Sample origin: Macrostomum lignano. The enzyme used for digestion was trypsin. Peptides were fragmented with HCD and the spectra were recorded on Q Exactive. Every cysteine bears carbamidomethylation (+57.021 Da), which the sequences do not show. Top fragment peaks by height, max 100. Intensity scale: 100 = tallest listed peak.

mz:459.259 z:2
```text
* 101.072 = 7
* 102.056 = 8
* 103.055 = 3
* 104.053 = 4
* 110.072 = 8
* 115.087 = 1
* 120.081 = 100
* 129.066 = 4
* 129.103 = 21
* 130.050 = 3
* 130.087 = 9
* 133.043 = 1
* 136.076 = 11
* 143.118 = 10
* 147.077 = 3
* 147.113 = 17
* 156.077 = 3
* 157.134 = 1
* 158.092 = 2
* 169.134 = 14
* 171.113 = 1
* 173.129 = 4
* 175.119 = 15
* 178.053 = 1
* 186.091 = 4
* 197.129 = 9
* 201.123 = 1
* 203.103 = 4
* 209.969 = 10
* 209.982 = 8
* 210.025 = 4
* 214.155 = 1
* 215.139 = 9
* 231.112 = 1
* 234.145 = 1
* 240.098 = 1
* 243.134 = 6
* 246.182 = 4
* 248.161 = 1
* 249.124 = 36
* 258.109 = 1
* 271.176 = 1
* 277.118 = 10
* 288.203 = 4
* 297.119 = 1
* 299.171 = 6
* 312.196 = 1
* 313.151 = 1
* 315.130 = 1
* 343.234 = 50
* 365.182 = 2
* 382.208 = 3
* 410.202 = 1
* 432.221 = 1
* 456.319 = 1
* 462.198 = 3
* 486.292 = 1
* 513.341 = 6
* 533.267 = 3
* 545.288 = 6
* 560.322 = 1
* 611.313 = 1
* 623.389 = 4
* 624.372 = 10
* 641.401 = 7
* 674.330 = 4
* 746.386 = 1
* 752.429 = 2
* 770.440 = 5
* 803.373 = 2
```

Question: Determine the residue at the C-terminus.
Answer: That is lysine (K).

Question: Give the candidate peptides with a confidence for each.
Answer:
1. FEQGIPVK, very high

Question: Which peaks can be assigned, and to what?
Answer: {"y1": 147.113, "y2": 246.182, "y3": 343.234, "y4": 456.319, "y5": 513.341, "y6": 641.401, "y7": 770.440, "b2": 277.118, "b4": 462.198, "y1-H2O": 129.103, "y1-NH3": 130.087, "y6-NH3": 624.372, "y7-H2O": 752.429, "a2": 249.124, "int. GI-CO": 143.118, "int. PV-CO": 169.134, "int. GI": 171.113, "int. PV": 197.129, "int. EQ-H2O": 240.098, "int. EQ": 258.109, "int. EQG-H2O": 297.119, "int. QGI": 299.171, "int. EQG": 315.130, "immonium Q": 101.072, "immonium E": 102.056, "immonium F": 120.081}

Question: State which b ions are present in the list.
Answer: b2 and b4.

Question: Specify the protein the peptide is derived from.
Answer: Uncharacterized protein (BOX15_Mlig018132g1, A0A267H949), residues 230 to 237; number of other genes with the same peptide: 2.